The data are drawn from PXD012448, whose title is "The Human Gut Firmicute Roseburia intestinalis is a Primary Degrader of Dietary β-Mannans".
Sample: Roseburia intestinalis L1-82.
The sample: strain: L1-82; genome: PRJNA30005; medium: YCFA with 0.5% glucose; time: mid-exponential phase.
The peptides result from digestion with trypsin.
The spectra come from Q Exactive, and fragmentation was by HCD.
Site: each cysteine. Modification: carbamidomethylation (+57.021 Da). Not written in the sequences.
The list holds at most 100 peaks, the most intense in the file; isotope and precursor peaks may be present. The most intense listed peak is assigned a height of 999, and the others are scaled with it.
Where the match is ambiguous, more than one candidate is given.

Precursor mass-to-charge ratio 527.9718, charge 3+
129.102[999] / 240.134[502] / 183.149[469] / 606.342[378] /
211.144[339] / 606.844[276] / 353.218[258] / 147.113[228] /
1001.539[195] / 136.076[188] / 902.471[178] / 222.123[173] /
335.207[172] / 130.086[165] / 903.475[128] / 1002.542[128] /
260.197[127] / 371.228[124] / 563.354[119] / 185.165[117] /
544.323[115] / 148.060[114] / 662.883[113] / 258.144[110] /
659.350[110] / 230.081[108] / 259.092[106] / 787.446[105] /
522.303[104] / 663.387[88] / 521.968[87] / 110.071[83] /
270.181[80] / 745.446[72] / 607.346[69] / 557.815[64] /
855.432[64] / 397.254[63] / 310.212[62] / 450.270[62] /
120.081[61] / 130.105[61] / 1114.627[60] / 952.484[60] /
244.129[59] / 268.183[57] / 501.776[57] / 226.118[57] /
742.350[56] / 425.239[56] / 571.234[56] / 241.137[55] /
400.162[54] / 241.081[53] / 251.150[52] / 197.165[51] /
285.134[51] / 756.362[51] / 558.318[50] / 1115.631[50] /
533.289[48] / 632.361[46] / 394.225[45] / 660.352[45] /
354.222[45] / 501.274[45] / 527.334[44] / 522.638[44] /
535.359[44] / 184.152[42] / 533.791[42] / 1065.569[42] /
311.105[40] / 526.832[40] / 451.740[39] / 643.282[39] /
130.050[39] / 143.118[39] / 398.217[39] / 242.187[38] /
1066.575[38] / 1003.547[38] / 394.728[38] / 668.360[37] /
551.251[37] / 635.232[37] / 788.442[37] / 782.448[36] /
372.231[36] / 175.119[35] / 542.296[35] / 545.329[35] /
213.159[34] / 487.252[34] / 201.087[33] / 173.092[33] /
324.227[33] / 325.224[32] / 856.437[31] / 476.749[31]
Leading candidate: EKLPIVDKDFHLK
Confidence: very strong, 99%
Mods: none
Chemical formula: C74H120N18O20
Calculated monoisotopic mass: 1580.8926 Da
Intensity explained: 75%
Bonds covered: 11 of 12
Taxon: Roseburia intestinalis
Neutral mass: 1580.894 Da
Order not shown by the fragments: E1-K2
Annotated peaks:
  110.071 imm H
  120.081 imm F
  129.102 y1-H2O
  130.086 y1-NH3
  130.105 y1-H2O iso1
  147.113 y1
  183.149 int LP-CO
  184.152 int LP-CO iso1
  185.165 int IV-CO
  211.144 int LP
  213.159 int IV
  240.134 b2-H2O
  241.137 b2-H2O iso1
  242.187 y2-H2O
  244.129 int DK
  251.150 int HL
  258.144 b2
  260.197 y2
  285.134 int FH
  310.212 int PIV
  324.227 int LPI
  353.218 b3-H2O
  354.222 b3-H2O iso1
  371.228 b3
  372.231 b3 iso1
  394.225 y6^2
  394.728 y6^2 iso1
  397.254 y3
  398.217 int FHL
  400.162 int DFH
  425.239 int PIVD
  450.270 b4-H2O
  451.740 y7^2
  501.274 y8^2
  501.776 y8^2 iso1
  521.968 precursor-H2O^3
  522.303 precursor-H2O^3 iso1
  522.638 precursor-H2O^3 iso2
  544.323 y4
  545.329 y4 iso1
  557.815 y9^2
  558.318 y9^2 iso1
  563.354 b5-H2O
  606.342 y10^2
  606.844 y10^2 iso1
  607.346 y10^2 iso2
  659.350 y5
  660.352 y5 iso1
  662.883 y11^2
  663.387 y11^2 iso1
  668.360 int PIVDKD
  787.446 y6
  902.471 y7
  903.475 y7 iso1
  1001.539 y8
  1002.542 y8 iso1
  1003.547 y8 iso2
  1114.627 y9
  1115.631 y9 iso1